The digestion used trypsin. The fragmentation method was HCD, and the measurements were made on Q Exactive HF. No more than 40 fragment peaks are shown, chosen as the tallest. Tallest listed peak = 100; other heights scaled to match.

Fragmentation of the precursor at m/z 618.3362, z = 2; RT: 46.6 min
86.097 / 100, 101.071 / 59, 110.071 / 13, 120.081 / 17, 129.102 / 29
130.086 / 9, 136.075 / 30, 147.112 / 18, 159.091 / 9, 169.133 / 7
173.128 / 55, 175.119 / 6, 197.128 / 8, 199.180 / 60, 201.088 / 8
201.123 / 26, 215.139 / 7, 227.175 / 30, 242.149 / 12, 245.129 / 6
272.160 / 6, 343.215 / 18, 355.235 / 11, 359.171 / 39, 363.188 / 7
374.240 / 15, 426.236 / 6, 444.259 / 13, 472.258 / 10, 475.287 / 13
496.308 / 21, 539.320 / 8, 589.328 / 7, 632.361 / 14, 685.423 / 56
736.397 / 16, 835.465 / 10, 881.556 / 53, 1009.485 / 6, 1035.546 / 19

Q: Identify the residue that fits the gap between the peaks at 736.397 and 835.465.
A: gap=99.068; residue=valine (V); residue mass=99.068

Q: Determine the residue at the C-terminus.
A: That is lysine (K).

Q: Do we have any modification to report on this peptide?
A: The answer is no.

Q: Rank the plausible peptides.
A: TVAEVFSANGIK 99%

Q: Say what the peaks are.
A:
86.097 immonium L/I
173.128 a2
129.102 y1-H2O
201.123 b2
1035.546 y10
147.112 y1
120.081 immonium F
736.397 y7
835.465 y8
130.086 y1-NH3
589.328 y6
272.160 b3

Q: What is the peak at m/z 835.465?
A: The m/z 835.465 peak is y8, meaning the last 8 residues (VFSANGIK), charge 1+.